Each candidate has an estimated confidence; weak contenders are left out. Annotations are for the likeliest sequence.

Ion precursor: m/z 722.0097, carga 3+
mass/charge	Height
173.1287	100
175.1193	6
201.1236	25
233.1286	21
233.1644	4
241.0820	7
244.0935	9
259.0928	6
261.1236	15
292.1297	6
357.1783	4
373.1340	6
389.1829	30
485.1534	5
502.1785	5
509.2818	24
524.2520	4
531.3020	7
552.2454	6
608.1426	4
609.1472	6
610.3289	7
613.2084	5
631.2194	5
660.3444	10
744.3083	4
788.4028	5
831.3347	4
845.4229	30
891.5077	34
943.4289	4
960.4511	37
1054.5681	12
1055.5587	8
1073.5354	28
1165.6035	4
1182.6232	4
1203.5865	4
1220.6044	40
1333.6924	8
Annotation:
- 173.1287: a2
- 175.1193: y1
- 201.1236: b2
- 241.0820: int EE-H2O
- 244.0935: int DQ
- 259.0928: int EE
- 357.1783: int DQI
- 373.1340: int EDQ
- 502.1785: int EEDQ
- 531.3020: y3
- 660.3444: y4
- 788.4028: y5
- 831.3347: b7
- 845.4229: y6
- 943.4289: y7-NH3
- 960.4511: y7
- 1073.5354: y8
- 1203.5865: y9-NH3
- 1220.6044: y9
- 1333.6924: y10
Hits: {"TVEEEDQIFLDGQENK(+114.04)R": "99%"}
Mods: a diglycine remnant of ubiquitin on K16
Elemental formula: C90H142N26O36
Monoisotopic mass: 2163.0080 Da
Matched intensity: 62%
Bonds covered: 10 of 16

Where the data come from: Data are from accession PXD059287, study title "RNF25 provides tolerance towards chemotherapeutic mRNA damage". Source species: Homo sapiens. Conditions of this sample: strain: HAP1; material: cells; dose: 5 µM; time: 4 hours; extract: diGly (ubiquitin remnant) peptide enrichment. Cleaved with trypsin. These are HCD spectra acquired on Q Exactive Plus.